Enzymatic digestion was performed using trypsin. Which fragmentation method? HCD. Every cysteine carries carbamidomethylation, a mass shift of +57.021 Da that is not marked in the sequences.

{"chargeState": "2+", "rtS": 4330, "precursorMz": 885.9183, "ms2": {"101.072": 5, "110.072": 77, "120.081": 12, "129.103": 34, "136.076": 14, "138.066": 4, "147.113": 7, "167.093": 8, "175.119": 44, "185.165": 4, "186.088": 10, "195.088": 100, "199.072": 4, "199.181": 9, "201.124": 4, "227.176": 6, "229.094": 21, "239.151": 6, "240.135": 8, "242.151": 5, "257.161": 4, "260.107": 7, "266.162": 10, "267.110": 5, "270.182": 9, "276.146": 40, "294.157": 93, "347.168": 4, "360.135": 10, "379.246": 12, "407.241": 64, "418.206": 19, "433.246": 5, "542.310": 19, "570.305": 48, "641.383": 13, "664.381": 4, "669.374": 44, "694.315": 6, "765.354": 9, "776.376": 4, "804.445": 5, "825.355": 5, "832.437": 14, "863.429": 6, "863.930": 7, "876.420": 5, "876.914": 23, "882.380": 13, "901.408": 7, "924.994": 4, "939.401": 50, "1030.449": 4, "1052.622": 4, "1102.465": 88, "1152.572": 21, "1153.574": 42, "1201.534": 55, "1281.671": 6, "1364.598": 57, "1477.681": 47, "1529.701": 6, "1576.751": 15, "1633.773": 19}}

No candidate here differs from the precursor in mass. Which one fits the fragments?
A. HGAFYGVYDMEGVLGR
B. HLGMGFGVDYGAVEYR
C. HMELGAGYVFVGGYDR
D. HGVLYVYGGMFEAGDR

Choose D, HGVLYVYGGMFEAGDR. Count the b and y ions that match: 5 for A, 2 for B, 2 for C and 19 for D.

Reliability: 99%
Fragment matches: 110.072 -> immonium H; 120.081 -> immonium F; 136.076 -> immonium Y; 167.093 -> a_2; 175.119 -> y_1; 195.088 -> b_2; 266.162 -> a_3; 270.182 -> internal GVL; 276.146 -> b_3-H2O; 294.157 -> b_3; 347.168 -> y_3; 379.246 -> a_4; 407.241 -> b_4; 418.206 -> y_4; 433.246 -> internal GVLY; 542.310 -> a_5; 570.305 -> b_5; 641.383 -> a_6; 669.374 -> b_6; 694.315 -> y_6; 804.445 -> a_7; 825.355 -> y_7; 832.437 -> b_7; 876.914 -> p-H2O²⁺; 882.380 -> y_8; 939.401 -> y_9; 1102.465 -> y_10; 1201.534 -> y_11; 1364.598 -> y_12; 1477.681 -> y_13; 1576.751 -> y_14; 1633.773 -> y_15